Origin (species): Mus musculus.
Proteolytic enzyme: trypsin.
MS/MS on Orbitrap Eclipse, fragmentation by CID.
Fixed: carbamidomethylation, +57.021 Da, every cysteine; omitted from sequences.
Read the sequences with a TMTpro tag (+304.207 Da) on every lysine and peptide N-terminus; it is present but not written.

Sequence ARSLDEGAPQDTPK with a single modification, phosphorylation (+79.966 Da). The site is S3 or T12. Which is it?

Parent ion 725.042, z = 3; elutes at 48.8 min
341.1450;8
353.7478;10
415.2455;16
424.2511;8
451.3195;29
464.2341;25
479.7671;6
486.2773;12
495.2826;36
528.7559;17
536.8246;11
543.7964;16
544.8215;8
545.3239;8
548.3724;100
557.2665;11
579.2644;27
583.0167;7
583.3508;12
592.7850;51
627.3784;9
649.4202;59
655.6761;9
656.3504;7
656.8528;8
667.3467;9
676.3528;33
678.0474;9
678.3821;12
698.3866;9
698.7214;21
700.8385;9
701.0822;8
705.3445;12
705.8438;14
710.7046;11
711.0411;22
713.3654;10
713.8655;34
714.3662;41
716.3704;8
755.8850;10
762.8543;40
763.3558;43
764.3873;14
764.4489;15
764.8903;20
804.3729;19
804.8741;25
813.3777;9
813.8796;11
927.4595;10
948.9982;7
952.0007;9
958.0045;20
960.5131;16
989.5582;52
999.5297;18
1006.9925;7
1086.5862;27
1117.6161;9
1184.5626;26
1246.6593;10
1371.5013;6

S3 accounts for b8++ at 592.7850, y3 at 649.4202 and y6 at 989.5582, which T12 cannot do. The peptide is ARS(ph)LDEGAPQDTPK, with the modification on S3.

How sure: very high
What each peak is: 341.1450 is internal PQD; 415.2455 is b5-H3PO4++; 451.3195 is y1; 464.2341 is b5++; 479.7671 is b6-H3PO4++; 486.2773 is y6-H2O++; 495.2826 is y6++; 528.7559 is b6++; 543.7964 is b8-H3PO4++; 548.3724 is y2; 557.2665 is b7++; 592.7850 is b8++; 649.4202 is y3; 656.3504 is b10-H3PO4++; 656.8528 is b10-H3PO4++ isotope; 705.3445 is b10++; 705.8438 is b10++ isotope; 713.8655 is b11-H3PO4++; 714.3662 is b11-H3PO4++ isotope; 762.8543 is b11++; 763.3558 is b11++ isotope; 764.3873 is b12-H3PO4++; 764.4489 is y4; 764.8903 is b12-H3PO4++ isotope; 804.3729 is b12-H2O++; 804.8741 is b12-H2O++ isotope; 813.3777 is b12++; 813.8796 is b12++ isotope; 927.4595 is b5; 989.5582 is y6; 1086.5862 is b8-H3PO4; 1117.6161 is y8; 1184.5626 is b8; 1246.6593 is y9